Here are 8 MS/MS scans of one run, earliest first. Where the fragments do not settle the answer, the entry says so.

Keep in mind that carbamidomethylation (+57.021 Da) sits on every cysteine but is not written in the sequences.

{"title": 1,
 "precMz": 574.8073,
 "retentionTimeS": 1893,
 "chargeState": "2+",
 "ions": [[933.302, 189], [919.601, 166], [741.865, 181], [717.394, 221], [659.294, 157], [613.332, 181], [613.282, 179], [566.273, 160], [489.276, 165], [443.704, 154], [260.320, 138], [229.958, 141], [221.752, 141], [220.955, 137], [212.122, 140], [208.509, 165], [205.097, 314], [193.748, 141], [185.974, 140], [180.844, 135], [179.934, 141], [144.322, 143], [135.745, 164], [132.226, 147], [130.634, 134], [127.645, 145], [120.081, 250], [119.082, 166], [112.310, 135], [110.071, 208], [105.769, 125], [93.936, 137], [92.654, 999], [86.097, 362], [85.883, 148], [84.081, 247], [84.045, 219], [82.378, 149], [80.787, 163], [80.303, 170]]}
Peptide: GFVQLDEGRK
ID confidence: 0.90
Could also be: n/a
Precursor error: +1.3 ppm
Bonds covered: 3 of 9
Protein: Arginine--tRNA ligase, cytoplasmic (RARS1, A0A671U902)
Measured neutral mass: 1147.600 Da
Residues the ladder does not order: G1-F2, V3-Q4, L5-D6, E7-K10
Identified fragments: 84.045 (immonium E-H2O), 84.081 (immonium K-NH3), 86.097 (immonium L/I), 120.081 (immonium F), 205.097 (b2), 489.276 (y4), 717.394 (y6)

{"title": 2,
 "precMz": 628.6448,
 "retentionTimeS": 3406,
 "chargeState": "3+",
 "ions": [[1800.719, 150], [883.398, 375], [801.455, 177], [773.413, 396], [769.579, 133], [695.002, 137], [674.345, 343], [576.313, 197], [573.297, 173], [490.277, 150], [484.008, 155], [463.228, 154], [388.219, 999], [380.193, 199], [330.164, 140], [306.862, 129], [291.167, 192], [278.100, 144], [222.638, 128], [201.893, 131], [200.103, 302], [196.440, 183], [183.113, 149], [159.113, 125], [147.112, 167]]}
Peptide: EHLTLCEVEVTGQPSGK
ID confidence: 0.99
Could also be: n/a
Precursor error: +1.6 ppm
Bonds covered: 8 of 16
Measured neutral mass: 1882.913 Da
Residues the ladder does not order: E1-L3, T4-E7, V8-E9, G12-Q13, S15-G16
Identified fragments: 147.112 (y1), 291.167 (y3), 330.164 (EVT internal), 380.193 (b3), 388.219 (y4), 463.228 (b4-H2O), 573.297 (y6), 576.313 (b5-H2O), 674.345 (y7), 773.413 (y8), 883.398 (b7)

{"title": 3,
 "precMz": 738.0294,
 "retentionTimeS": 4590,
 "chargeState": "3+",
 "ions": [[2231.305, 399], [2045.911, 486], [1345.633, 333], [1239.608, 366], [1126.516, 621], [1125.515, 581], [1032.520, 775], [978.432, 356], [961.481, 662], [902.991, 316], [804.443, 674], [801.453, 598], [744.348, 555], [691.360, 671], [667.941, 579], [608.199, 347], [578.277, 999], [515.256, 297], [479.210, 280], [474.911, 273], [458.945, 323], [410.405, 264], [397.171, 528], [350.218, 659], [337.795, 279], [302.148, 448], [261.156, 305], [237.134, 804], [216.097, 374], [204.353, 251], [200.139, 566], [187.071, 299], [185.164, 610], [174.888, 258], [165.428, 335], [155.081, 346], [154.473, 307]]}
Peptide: EGLDVSHIQGQDELLSSQEK
ID confidence: 0.60
Could also be: n/a
Measured neutral mass: 2211.066 Da
Identified fragments: 187.071 (b2), 397.171 (b4-H2O), 578.277 (y5), 691.360 (y6), 804.443 (y7), 961.481 (b9-H2O)

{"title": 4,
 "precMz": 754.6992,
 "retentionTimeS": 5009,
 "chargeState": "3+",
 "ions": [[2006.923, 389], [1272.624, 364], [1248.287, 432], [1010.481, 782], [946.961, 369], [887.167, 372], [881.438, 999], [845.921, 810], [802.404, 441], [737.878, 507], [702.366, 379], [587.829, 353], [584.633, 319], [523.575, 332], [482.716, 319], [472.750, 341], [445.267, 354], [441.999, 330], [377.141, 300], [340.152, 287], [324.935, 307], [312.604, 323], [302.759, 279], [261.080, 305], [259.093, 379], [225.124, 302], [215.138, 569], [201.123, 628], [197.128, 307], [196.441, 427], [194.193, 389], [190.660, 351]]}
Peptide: ELEEASEANDTLNREVSSLR
ID confidence: 0.90
Could also be: n/a
Precursor error: -0.6 ppm
Bonds covered: 7 of 19
Measured neutral mass: 2261.076 Da
Residues the ladder does not order: E1-L2, N9-D10, T11-R20
Identified fragments: 215.138 (a2), 225.124 (b2-H2O), 587.829 (y10(2+)), 702.366 (y12(2+)), 737.878 (y13(2+)), 802.404 (y14(2+)), 845.921 (y15(2+)), 881.438 (y16(2+)), 1010.481 (y18(2+))

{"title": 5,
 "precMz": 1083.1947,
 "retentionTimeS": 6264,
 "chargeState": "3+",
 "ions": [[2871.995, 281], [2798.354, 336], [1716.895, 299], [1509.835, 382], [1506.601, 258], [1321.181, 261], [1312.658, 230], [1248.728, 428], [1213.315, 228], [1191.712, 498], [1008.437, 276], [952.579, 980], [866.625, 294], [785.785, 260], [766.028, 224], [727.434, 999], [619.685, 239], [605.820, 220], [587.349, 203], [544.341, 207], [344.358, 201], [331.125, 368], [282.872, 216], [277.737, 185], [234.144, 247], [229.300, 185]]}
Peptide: ASGDYDGTQIQCEAELNFGPAAPKPPSVLSK
ID confidence: 0.90
Could also be: n/a
Precursor error: +3.7 ppm
Bonds covered: 7 of 30
Protein: Ig-like domain-containing protein (A0A671VA98)
Measured neutral mass: 3246.562 Da
Residues the ladder does not order: A1-D4, Y5-L16, N17-F18, P20-A22, P23-K24, P25-L29, S30-K31
Identified fragments: 234.144 (y2), 331.125 (b4), 587.349 (y12-H2O(2+)), 727.434 (y7), 952.579 (y9), 1191.712 (y12), 1248.728 (y13), 1509.835 (y15)

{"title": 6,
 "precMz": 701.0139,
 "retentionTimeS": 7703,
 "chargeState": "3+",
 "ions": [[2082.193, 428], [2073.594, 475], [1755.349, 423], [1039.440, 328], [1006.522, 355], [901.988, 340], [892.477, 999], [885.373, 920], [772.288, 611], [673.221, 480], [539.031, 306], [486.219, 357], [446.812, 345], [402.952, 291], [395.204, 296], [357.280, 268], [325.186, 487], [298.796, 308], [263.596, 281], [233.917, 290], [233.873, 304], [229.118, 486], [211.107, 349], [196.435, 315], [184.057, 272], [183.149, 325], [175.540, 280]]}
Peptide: DPDCQGVLPINPSTEALFK
ID confidence: 0.90
Could also be: n/a
Precursor error: +0.1 ppm
Bonds covered: 5 of 18
Protein: Plastin-3 (LOC115568982, A0A671WPF7)
Measured neutral mass: 2100.020 Da
Residues the ladder does not order: D1-G6, P9-I10, P12-K19
Identified fragments: 325.186 (PIN internal), 486.219 (PSTEA internal), 673.221 (b6), 772.288 (b7), 885.373 (b8), 892.477 (y8), 1006.522 (y9)

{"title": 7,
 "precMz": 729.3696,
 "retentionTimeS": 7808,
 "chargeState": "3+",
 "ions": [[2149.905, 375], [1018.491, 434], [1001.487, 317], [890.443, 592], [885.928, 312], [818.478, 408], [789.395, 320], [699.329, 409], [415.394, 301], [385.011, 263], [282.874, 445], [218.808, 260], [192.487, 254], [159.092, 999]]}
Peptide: (ac)-GDKDQLVWALQTGDLEEVK
ID confidence: 0.60
Could also be: n/a
Measured neutral mass: 2185.087 Da
Identified fragments: 159.092 (immonium W), 699.329 (b6), 789.395 (y7), 890.443 (y8), 1001.487 (y9-NH3), 1018.491 (y9)

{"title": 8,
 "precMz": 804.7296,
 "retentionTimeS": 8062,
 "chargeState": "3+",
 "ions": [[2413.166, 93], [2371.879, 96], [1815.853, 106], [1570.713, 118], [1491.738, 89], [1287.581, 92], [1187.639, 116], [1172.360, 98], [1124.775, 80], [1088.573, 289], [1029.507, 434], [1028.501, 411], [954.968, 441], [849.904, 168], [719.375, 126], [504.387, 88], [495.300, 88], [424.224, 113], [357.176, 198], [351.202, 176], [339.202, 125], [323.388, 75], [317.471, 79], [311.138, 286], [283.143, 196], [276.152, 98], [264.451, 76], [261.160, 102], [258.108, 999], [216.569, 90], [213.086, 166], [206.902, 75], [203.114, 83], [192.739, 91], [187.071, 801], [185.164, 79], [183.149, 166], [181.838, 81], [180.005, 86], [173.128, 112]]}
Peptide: DAAVFPIQVEFTREAEEEGFK
ID confidence: 0.90
Could also be: n/a
Precursor error: +1.0 ppm
Bonds covered: 6 of 20
Protein: Hypoxia up-regulated protein 1 (HYOU1, A0A671VD86)
Measured neutral mass: 2411.167 Da
Residues the ladder does not order: D1-A2, P6-I7, Q8-E18, G19-K21
Identified fragments: 187.071 (b2), 258.108 (b3), 339.202 (PIQ internal), 351.202 (y3), 357.176 (b4), 849.904 (y14(2+)), 954.968 (y16(2+)), 1028.501 (y17(2+))

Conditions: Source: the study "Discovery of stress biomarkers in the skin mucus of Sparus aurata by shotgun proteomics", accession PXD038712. The sample comes from Sparus aurata. Recorded for this sample: material: skin mucus; treatment: hypoxia. Proteins were digested with trypsin. Acquired on Q Exactive.